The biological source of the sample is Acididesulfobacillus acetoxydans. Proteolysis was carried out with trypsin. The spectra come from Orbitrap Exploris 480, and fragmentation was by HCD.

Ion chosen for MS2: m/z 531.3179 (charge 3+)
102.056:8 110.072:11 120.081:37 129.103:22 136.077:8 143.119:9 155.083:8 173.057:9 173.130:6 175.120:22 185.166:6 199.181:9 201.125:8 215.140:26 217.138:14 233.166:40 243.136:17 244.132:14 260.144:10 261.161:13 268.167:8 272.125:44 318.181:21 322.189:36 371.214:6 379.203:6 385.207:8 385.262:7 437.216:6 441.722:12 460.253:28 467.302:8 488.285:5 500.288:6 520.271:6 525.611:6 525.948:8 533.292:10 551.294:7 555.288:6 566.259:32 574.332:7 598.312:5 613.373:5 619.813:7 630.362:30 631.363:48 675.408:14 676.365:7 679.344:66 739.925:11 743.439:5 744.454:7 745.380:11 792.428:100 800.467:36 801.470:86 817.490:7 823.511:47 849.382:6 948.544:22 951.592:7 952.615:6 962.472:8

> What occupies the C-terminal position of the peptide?
R, that is, arginine.

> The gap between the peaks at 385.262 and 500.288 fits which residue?
The separation is 115.026, consistent with aspartate (D) at residue mass 115.027.

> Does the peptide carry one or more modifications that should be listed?
Negative.

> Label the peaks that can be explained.
| m/z | ion |
|---|---|
| 823.511 | y7 |
| 215.140 | a2 |
| 175.120 | y1 |
| 243.136 | b2 |
| 675.408 | y12^2+ |
| 739.925 | y13^2+ |
| 467.302 | y8-18^2+ |
| 102.056 | imm(E) |
| 385.262 | y3 |
| 379.203 | b4-18 |
| 500.288 | y4 |
| 613.373 | y5 |

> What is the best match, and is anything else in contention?
IEGPLMKPLIDIPR (99%)
Another precursor seems to contribute: DGVLLEDFR (2+, m/z 532.28): b2 173.057, b3 272.125, y2 322.189, y3 437.216, y4 566.259, y5 679.344, y6 792.428